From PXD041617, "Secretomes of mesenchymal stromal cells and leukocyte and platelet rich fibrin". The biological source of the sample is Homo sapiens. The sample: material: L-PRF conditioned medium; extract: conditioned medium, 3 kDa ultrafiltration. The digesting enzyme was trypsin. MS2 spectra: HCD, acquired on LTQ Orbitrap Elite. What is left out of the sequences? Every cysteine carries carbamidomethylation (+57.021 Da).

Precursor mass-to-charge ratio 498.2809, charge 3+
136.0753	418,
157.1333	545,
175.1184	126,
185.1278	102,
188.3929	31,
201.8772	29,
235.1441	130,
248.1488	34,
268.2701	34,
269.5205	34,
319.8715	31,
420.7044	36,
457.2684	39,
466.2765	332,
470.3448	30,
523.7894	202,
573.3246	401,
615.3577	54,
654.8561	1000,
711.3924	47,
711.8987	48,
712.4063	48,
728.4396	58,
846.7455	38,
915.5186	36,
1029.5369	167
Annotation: [(136.0753, "imm Y"), (157.1333, "a2"), (175.1184, "y1"), (185.1278, "b2"), (457.2684, "y7-H2O++"), (466.2765, "y7++"), (523.7894, "y8++"), (573.3246, "y9++"), (615.3577, "y5-NH3"), (654.8561, "y10++"), (711.3924, "y11++"), (711.8987, "y11++ iso1"), (712.4063, "y11++ iso2"), (728.4396, "y6-NH3"), (1029.5369, "y8-NH3")]
Call: ALYVDWIRSTLR
Match probability: 0.99
Alternatives: none found
Modifications: none
Monoisotopic mass: 1491.8198 Da
Share of listed intensity explained: 89%
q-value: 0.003
Protein: Myeloblastin (PRTN3, P24158)
Location: 237-248
Species: Homo sapiens
Precursor neutral mass: 1491.821 Da
Termini: one end was not made by the enzyme
Order taken from the database: W6-L11